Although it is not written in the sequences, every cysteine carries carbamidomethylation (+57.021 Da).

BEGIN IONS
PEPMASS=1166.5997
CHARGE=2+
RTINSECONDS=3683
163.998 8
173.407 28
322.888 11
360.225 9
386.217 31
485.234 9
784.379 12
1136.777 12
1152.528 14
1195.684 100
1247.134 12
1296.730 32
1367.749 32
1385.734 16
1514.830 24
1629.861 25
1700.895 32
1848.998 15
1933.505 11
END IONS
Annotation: 386.217 is y_3 | 1195.684 is y_12 | 1296.730 is y_13 | 1367.749 is y_14 | 1514.830 is y_15 | 1629.861 is y_16 | 1700.895 is y_17 | 485.234 is b_5
Candidate sequences:
  GDQALFADFATPSTGIVAAIPNR 0.90
Modifications: none | Elemental formula: C104H162N28O33 | Error: -0.5 ppm | Intensity explained: 66% | Backbone bonds with an ion: 8 of 22 | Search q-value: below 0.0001 | Protein's organism: Ferrimicrobium acidiphilum | Order not shown by the fragments: G1-L5, P12-I20, P21-R23

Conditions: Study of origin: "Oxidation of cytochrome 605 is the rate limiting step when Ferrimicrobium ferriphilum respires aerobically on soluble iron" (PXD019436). Source organism: Ferrimicrobium acidiphilum DSM 19497. Sample details: strain: DSM 19497; material: cells. Proteolysis was carried out with trypsin. The instrument was Orbitrap Fusion, and the fragmentation method was HCD.